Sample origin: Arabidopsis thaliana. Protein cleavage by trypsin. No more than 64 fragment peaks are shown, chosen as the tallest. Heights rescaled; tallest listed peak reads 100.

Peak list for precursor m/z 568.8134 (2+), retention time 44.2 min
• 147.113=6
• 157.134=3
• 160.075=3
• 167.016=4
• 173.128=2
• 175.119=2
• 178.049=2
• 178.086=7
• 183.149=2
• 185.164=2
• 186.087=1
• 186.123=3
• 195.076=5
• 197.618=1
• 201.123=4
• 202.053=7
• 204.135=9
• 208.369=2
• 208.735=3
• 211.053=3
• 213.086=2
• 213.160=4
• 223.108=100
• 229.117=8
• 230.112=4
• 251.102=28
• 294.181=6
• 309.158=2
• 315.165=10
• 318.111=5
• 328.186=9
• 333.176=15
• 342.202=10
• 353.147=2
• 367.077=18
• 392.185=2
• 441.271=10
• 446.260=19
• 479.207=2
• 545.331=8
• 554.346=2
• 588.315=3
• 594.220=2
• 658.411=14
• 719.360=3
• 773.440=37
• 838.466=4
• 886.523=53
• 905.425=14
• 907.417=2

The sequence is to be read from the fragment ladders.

The precursor ion (m/z 568.8134, charge 2+) has a neutral mass of 1135.612 Da.

Here is the y series, read from the C-terminus and starting from water plus a proton (19.018):
y1 147.113: +128.095 = K
y2 204.135: +57.022 = G
y3 333.176: +129.041 = E
y4 446.260: +113.084 = L/I
y5 545.331: +99.071 = V
y6 658.411: +113.080 = L/I
y7 773.440: +115.029 = D
y8 886.523: +113.083 = L/I
MH+ minus the last y ion: 250.10 = a gap, perhaps C + F, or S + Y

Reading, N- to C-terminus: (250.10 Da)LDLVLEGK (unresolved stretches are given as masses). L = Leu or Ile.

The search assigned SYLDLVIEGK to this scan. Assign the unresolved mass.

250.10 Da is SY, whose residues add up to 250.095.
The peptide's calculated mass is 1135.612 Da.

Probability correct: 99%
Peak identities: 147.113 -> y1, 185.164 -> LV-CO internal, 186.123 -> y2-H2O, 201.123 -> LD-CO internal, 204.135 -> y2, 213.160 -> LV internal, 223.108 -> a2, 229.117 -> LD internal, 251.102 -> b2, 315.165 -> y3-H2O, 328.186 -> DLV internal, 333.176 -> y3, 342.202 -> LDL internal, 441.271 -> LDLV internal, 446.260 -> y4, 545.331 -> y5, 658.411 -> y6, 773.440 -> y7, 886.523 -> y8